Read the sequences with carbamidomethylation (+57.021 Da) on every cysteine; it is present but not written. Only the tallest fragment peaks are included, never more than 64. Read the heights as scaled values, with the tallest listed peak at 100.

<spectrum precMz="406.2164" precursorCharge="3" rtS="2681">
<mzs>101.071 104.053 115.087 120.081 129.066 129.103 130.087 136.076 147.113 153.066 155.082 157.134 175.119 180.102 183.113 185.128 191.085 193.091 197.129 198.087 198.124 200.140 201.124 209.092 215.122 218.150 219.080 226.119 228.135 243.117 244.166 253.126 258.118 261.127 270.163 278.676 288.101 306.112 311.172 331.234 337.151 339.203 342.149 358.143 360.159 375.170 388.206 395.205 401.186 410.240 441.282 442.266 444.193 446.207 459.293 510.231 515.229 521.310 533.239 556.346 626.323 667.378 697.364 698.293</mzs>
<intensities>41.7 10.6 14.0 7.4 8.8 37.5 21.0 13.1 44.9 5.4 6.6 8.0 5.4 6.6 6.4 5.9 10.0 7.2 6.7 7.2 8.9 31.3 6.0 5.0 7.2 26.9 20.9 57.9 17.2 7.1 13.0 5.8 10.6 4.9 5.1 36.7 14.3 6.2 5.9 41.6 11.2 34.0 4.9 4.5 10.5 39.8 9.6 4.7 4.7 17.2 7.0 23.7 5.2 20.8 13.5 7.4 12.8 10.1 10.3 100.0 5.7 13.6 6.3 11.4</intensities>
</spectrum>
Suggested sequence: NLM[+15.9949]ASQPQLAK 0.99
Modifications: oxidation on M3
Chemical formula: C51H89N15O17S
Bond coverage: 9 of 10
Protein's organism: Homo sapiens
Peaks accounted for: 101.071 imm. Q, 104.053 imm. M, 129.103 y1-H2O+, 130.087 y1-NH3+, 147.113 y1+, 157.134 internal LA-CO, 185.128 internal LA, 191.085 internal M[+15.9949]A-CO, 198.124 internal QP-CO, 200.140 a2+, 201.124 y2-NH3+, 218.150 y2+, 219.080 internal M[+15.9949]A, 226.119 internal QP, 228.135 b2+, 261.127 internal LM[+15.9949], 270.163 y5-NH3++, 278.676 y5++, 288.101 internal M[+15.9949]AS-H2O, 306.112 internal M[+15.9949]AS, 311.172 b3-CH4SO+, 331.234 y3+, 339.203 internal PQL, 358.143 b3-NH3+, 375.170 b3+, 410.240 internal PQLA, 441.282 y4-H2O+, 442.266 y4-NH3+, 446.207 b4+, 459.293 y4+, 515.229 b5-H2O+, 533.239 b5+, 556.346 y5+, 667.378 y6-NH3+

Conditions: Sample species: Homo sapiens. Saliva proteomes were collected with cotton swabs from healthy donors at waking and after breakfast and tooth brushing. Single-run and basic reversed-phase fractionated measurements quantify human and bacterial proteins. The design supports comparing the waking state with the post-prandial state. Recorded for this sample: material: saliva; clinical group: healthy; fraction: 6. The digesting enzyme was trypsin. Fragmentation by HCD.